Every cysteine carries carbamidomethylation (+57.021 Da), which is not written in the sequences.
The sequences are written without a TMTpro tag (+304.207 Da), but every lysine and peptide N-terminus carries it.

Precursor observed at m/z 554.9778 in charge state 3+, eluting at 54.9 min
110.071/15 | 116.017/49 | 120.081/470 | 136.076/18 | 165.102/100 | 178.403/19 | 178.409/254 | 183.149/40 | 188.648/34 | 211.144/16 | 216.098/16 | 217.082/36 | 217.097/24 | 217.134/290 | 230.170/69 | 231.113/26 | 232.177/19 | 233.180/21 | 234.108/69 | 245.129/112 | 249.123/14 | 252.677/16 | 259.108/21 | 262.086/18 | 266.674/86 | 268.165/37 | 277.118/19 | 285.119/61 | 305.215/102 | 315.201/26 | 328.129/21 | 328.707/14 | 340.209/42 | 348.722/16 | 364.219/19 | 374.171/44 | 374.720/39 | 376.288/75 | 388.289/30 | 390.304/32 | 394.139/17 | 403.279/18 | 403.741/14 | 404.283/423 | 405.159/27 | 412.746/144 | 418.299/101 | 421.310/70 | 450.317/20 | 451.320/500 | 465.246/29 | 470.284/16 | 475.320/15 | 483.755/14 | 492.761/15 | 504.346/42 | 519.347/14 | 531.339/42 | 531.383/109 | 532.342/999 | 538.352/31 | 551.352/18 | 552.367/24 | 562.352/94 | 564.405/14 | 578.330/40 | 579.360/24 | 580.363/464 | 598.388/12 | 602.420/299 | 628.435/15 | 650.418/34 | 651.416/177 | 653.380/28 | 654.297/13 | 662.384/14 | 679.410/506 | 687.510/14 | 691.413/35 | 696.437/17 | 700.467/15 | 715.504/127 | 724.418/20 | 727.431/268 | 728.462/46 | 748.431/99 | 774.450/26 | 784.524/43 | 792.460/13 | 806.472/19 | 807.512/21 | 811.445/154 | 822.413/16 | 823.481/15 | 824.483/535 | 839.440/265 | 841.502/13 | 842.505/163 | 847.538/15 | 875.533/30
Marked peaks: 532.342 (b(2)); 824.483 (y(4)); 679.410 (b(3)); 451.320 (y(1)); 120.081 (immonium F); 580.363 (y(2)); 404.283 (b(1)); 217.134 (internal PF-CO); 727.431 (y(3)); 839.440 (b(4)); 651.416 (a(3)); 811.445 (a(4)); 412.746 (y(4)^2); 245.129 (internal PF); 305.215 (whole tag); 562.352 (y(2)-H2O); 376.288 (a(1)); 374.171 (internal PFE); 504.346 (a(2)); 405.159 (internal FCP); 259.108 (internal FE-H2O); 277.118 (internal FE); 806.472 (y(4)-H2O); 364.219 (y(3)^2); 822.413 (b(4)-NH3); 492.761 (y(5)^2); 662.384 (b(3)-NH3); 483.755 (y(5)-H2O^2); 403.741 (y(4)-H2O^2); 249.123 (internal FE-CO)
Interpretation: VQFCPFEK
Estimated confidence: confident
Chemical formula: C65[13C]14H121N13[15N]4O19S | Mass error: +1.2 ppm | Backbone bonds with an ion: 7 of 7 | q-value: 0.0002 | Protein: Large ribosomal subunit protein mL53 (MRPL53, Q96EL3) | Organism: Homo sapiens | Precursor neutral mass: 1661.912 Da

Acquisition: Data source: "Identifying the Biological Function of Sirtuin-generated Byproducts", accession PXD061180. The sample is from Homo sapiens. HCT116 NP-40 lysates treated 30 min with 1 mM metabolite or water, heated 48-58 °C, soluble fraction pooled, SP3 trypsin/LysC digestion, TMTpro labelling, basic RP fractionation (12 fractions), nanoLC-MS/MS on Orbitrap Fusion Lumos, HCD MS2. Conditions of this sample: strain: HCT116; material: cell lysate; extract: soluble fraction after 48-58 °C heat gradient; multiplexed treatments: water control, O-acetyl-ADP-ribose, ADP-ribose, nicotinamide, NAD, AMP (1 mM each). Protease used: trypsin. Acquisition details: instrument Orbitrap Fusion Lumos, fragmentation HCD.